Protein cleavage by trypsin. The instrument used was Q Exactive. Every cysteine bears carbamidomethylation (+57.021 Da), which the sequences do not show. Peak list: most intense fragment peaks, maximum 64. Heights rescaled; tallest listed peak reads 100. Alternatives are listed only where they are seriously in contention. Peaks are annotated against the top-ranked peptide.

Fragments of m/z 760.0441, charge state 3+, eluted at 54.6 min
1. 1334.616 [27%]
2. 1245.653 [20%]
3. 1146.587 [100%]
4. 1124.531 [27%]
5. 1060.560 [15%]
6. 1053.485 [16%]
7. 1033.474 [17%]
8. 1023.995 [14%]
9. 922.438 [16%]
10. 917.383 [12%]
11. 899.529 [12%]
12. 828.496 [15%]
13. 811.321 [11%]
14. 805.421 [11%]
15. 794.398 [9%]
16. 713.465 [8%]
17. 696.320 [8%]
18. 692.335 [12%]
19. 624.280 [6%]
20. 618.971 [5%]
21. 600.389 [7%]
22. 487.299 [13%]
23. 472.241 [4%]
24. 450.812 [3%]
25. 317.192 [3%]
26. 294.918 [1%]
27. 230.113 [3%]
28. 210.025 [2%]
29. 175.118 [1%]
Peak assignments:
175.118 → y1
230.113 → b2
317.192 → y3
472.241 → b4
487.299 → y5
600.389 → y6
713.465 → y7
828.496 → y8
899.529 → y9
917.383 → b9-NH3
1033.474 → b10
1146.587 → y11
1245.653 → y12
Peptide matches:
  TQIESSCAGVVSCADILAVAAR, good
Formula: C93H160N28O34S2
Theoretical neutral mass: 2277.1093 Da
Error: +0.5 ppm
Bond coverage: 11 of 21
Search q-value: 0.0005
Measured neutral mass: 2277.110 Da